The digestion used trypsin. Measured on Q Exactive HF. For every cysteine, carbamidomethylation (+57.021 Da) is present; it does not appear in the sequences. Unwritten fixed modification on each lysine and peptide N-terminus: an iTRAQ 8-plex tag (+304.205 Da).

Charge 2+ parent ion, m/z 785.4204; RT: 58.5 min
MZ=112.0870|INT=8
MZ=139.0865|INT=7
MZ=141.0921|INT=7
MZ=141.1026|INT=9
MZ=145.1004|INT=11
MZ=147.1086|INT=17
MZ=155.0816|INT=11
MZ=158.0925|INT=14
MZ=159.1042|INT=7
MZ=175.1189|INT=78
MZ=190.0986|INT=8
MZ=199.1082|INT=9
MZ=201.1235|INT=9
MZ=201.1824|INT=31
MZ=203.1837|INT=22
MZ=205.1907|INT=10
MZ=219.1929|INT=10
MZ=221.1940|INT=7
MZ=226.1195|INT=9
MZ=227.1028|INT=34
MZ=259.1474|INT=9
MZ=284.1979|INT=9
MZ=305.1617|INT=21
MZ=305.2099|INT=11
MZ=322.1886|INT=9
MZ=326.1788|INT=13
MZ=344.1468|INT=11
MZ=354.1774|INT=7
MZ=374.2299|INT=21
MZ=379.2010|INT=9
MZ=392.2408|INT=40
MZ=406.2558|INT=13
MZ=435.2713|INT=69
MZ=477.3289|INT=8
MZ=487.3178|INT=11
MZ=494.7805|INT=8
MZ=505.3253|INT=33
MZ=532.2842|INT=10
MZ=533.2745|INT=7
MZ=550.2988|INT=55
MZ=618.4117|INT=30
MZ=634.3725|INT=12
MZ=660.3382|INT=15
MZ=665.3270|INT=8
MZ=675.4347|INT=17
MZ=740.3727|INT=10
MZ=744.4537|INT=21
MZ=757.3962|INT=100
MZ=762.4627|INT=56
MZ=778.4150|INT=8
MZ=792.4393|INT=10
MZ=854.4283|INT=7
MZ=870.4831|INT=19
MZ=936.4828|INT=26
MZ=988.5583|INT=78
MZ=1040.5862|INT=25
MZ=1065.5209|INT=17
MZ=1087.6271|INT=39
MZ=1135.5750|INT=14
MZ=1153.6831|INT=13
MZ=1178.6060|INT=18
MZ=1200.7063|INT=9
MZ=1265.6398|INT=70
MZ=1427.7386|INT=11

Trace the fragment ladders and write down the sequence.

From precursor m/z 785.4204 and charge 2+, the neutral mass comes to 1568.826 Da.

In the y series, reading runs from the C-terminus and begins at water plus a proton (19.018):
y1 175.1189: +156.1011 = R
y2 322.1886: +147.0697 = F
y3 435.2713: +113.0827 = L/I
y4 550.2988: +115.0275 = D
y5 665.3270: +115.0282 = D
y6 778.4150: +113.0880 = L/I
y8 936.4828: +158.0678 = a gap that fits A + S, or G + T (order open)
y9 1065.5209: +129.0381 = E
y10 1178.6060: +113.0851 = L/I
Intact peptide (MH+) less the final y ion: 391.23 = S with the terminal +304.21

Here is the b series, read from the N-terminus and starting from a proton (1.007):
b1 392.2408: +391.2335 = S with the terminal +304.21
b2 505.3253: +113.0845 = L/I
b3 634.3725: +129.0472 = E
b5 792.4393: +158.0668 = a gap that fits A + S, or G + T (order open)
b ion 1135.5750: +343.1357 = residues left unassigned
From the final b ion to the whole peptide (MH+ minus water): 416.25 = residues left unassigned

Reading, N- to C-terminus: SLE[gap 158.0668]LDDLFR (unresolved stretches are given as masses). L is written for L/I.

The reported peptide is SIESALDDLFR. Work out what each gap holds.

158.0668: SA, 158.069 by calculation
Its calculated mass is 1568.835 Da, and the precursor gives 1568.826.

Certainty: high
Fragment ions:
112.0870 imm(R-NH3)
158.0925 y1-NH3
175.1189 y1
305.1617 y2-NH3
322.1886 y2
344.1468 int LDD
392.2408 b1
435.2713 y3
477.3289 a2
487.3178 b2-H2O
505.3253 b2
532.2842 y4-H2O
550.2988 y4
634.3725 b3
665.3270 y5
778.4150 y6
792.4393 b5
936.4828 y8
1065.5209 y9
1135.5750 b8
1178.6060 y10